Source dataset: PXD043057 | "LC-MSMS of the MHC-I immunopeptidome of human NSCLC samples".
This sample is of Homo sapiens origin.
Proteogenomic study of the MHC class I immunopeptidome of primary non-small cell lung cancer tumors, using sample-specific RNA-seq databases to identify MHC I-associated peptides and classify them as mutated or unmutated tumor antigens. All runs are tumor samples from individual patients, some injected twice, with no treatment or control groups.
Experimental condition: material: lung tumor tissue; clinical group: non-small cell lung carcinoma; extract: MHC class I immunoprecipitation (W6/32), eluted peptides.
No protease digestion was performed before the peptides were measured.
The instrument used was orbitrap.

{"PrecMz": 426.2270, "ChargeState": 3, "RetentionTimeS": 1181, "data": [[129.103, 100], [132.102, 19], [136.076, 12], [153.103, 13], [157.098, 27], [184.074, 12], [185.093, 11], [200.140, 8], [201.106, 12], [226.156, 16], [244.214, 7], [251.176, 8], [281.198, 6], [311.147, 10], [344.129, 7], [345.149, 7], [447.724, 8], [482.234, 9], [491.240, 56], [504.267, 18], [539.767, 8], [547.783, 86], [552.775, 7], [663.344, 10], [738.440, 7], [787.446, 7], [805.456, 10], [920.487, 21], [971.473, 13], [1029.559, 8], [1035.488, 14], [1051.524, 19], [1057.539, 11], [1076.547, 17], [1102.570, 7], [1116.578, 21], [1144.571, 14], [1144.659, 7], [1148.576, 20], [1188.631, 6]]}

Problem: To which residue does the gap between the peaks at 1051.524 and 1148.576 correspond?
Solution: The gap amounts to 97.052; the matching residue is proline (P) at residue mass 97.053.

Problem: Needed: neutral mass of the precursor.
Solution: M = (m/z − 1.00728) × 3 = 1275.659 Da.

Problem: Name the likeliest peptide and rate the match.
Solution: KPMDQKRSSSL [0.99]

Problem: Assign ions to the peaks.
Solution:
- y1, 132.10
- y7, 805.46
- y8, 920.49
- y9, 1051.52
- y10, 1148.58
- b2, 226.16
- y7-H2O, 787.45

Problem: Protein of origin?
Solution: Zinc finger CCCH domain-containing protein 13 (ZC3H13, Q5T200), residues 1182 to 1192.

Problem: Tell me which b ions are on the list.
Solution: b2.

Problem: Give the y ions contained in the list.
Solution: y1, y7, y8, y9 and y10.

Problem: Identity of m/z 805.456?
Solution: You are looking at y7 at m/z 805.456, which corresponds to the last 7 residues (QKRSSSL), charge 1+.